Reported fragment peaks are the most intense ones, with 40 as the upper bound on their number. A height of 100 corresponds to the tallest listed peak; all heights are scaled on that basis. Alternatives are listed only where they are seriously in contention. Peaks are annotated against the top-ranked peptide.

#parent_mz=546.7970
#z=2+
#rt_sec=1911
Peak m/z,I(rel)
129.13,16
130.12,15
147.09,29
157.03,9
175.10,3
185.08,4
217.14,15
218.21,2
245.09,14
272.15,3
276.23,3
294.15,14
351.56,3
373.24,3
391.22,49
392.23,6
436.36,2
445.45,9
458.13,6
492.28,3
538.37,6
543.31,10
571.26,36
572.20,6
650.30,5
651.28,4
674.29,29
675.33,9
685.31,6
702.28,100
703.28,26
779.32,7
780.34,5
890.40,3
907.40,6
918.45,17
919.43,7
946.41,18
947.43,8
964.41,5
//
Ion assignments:
  147.09 y1
  294.15 y2
  391.22 y3
  272.15 b2
  458.13 b4
  571.26 b5
  702.28 b6
  946.41 b8
  276.23 y2-H2O
  373.24 y3-H2O
  685.31 b6-NH3
  543.31 a5
  674.29 a6
  129.13 a1 or y1-H2O
  918.45 y8-H2O or a8
  392.23 y3+i
  572.20 b5+i
  703.28 b6+i
  947.43 b8+i
Best match: RDVSIMPFK
Assignment confidence: near certain, 99%
Chemical formula: C49H81N13O13S
Theoretical neutral mass: 1091.5798 Da
Intensity explained: 74%
Backbone bonds with an ion: 6 of 8
Neutral mass: 1091.579 Da
Cleavage: one end was not made by the enzyme
Order taken from the database: R1-D2, V3-S4

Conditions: Protein digestion was performed with trypsin. Note that the data were acquired on Orbitrap Fusion with HCD fragmentation. Fragment m/z values are accurate only to about 0.5.